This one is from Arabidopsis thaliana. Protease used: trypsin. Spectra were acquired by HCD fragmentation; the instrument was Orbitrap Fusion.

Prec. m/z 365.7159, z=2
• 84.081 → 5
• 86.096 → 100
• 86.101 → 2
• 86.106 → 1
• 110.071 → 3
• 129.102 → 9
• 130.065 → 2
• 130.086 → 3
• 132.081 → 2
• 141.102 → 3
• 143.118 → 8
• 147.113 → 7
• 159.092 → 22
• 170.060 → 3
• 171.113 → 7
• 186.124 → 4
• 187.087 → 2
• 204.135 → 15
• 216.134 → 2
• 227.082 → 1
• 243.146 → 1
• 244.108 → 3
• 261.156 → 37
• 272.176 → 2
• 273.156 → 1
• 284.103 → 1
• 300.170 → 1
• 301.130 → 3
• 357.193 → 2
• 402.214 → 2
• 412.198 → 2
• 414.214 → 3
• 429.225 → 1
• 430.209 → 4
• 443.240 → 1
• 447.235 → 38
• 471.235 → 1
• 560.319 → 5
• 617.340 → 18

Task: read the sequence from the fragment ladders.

The precursor sits at m/z 365.7159 with charge 2+, so the neutral mass is 729.417 Da.

y series, read from the C-terminus, beginning at water plus a proton (19.018):
y1 147.113: +128.095 = K
y2 204.135: +57.022 = G
y3 261.156: +57.021 = G
y4 447.235: +186.079 = W
y5 560.319: +113.084 = L/I
y6 617.340: +57.021 = G
From the last y ion to the intact peptide (MH+): 113.08 = L/I

The peptide assignment is LGIWGGK, for which the calculated mass is 729.417 Da. Note that the steps do not separate L from I.

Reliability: high, 99%
Peak assignments:
* 147.113 = y1
* 204.135 = y2
* 261.156 = y3
* 447.235 = y4
* 560.319 = y5
* 617.340 = y6
* 171.113 = b2
* 129.102 = y1-H2O
* 130.086 = y1-NH3
* 186.124 = y2-H2O
* 243.146 = y3-H2O
* 429.225 = y4-H2O
* 430.209 = y4-NH3
* 143.118 = a2
* 244.108 = internal WG
* 272.176 = internal IW-CO
* 300.170 = internal IW
* 301.130 = internal WGG
* 357.193 = internal GIW
* 414.214 = internal GIWG
* 84.081 = immonium K-NH3
* 86.096 = immonium L/I
* 159.092 = immonium W